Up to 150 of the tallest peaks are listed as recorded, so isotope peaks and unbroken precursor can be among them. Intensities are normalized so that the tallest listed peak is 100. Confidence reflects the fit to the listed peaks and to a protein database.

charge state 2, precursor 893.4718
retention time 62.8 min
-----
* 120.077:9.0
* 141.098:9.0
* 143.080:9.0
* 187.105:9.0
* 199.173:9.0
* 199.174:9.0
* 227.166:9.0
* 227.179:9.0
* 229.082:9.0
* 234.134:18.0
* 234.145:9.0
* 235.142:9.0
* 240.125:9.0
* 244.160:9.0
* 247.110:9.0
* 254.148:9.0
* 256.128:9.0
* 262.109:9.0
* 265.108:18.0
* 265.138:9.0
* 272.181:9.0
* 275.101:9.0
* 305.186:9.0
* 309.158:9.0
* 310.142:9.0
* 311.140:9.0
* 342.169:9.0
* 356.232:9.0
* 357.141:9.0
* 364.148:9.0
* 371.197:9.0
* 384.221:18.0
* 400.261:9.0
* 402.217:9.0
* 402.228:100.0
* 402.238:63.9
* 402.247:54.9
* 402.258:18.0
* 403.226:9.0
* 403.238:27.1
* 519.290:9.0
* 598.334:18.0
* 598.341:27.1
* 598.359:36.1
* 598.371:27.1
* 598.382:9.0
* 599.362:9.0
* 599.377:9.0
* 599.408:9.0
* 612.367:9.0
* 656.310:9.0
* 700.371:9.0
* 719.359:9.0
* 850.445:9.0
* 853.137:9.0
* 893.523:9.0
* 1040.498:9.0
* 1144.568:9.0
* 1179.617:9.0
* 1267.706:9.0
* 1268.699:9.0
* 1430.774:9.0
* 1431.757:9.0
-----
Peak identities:
402.238: y(4)+
598.359: y(6)+
384.221: y(4)-H2O+
227.179: b(2)+
234.145: y(2)+
305.186: y(3)+
519.290: b(4)+
599.362: y(6)+ isotope
719.359: b(6)+
1179.617: y(11)-NH3+
Leading candidate: LIEYAEQNNIPVPASK (90%)
Mods: none
Monoisotopic mass: 1784.9309 Da
Mass error: -1.0 ppm
Matched intensity: 20%
Bond coverage: 7 of 15
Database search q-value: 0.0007
Protein match: argininosuccinate synthase (CHLRE_09g416050v5, A8J506)
Protein positions: 193-208
Protein's organism: Chlamydomonas reinhardtii
Order not fixed by the main ion series: E3-Y4, A5-E6, Q7-I10, P11-V12, S15-K16

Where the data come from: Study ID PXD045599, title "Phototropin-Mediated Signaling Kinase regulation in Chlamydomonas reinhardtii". This one is from Chlamydomonas reinhardtii. Phosphoproteomics of Chlamydomonas reinhardtii wild type and phototropin mutant cells to find kinases in the phototropin signaling pathway. Cells were dark acclimated and then exposed to blue light. The digestion used trypsin. Recorded on TripleTOF 5600.